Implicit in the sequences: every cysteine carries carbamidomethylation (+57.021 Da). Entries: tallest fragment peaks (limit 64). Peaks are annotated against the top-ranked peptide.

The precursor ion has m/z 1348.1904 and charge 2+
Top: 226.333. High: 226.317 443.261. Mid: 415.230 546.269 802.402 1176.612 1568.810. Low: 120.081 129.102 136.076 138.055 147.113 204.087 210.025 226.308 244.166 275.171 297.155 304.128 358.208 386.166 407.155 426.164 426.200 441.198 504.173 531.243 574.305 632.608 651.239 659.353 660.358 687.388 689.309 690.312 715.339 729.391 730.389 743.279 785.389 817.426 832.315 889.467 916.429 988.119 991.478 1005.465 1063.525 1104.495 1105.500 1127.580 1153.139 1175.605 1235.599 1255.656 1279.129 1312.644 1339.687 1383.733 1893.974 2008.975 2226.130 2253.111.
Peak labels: 147.113 -> y(1) +K, 275.171 -> y(2) +Q, 443.261 -> y(4) +PA, 574.305 -> y(5) +M, 687.388 -> y(6) +L, 802.402 -> y(7) +D, 1127.580 -> y(10) +PID, 1312.644 -> y(12) +GQ, 785.389 -> y(14)++ +EQ, 729.391 -> b(6), 1255.656 -> b(10), 1383.733 -> b(11) +Q, 1568.810 -> b(13) +GQ, 1893.974 -> b(16) +PID, 2008.975 -> b(17) +D, 2253.111 -> b(19) +LM, 1175.605 -> b(20)++ +P, 129.102 -> y(1)-H2O, 1339.687 -> prec-NH3++, 297.155 -> internal PAQ, 441.198 -> internal PIDD
Call: LLIEMEQRLEQGQPIDDLMPAQK
Certainty: 99%
Precursor error: -2.2 ppm | Bond coverage: 12 of 22 | From protein: Creatine kinase B-type (Ckb, P07335) | Position in protein: 359-381 | Precursor neutral mass: 2694.366 Da

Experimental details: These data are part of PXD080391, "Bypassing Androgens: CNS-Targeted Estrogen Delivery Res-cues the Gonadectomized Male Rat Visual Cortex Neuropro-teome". This one is from Rattus norvegicus. The sample: strain: Brown Norway; material: visual cortex. Digestion: trypsin. Instrument = Orbitrap Exploris 480.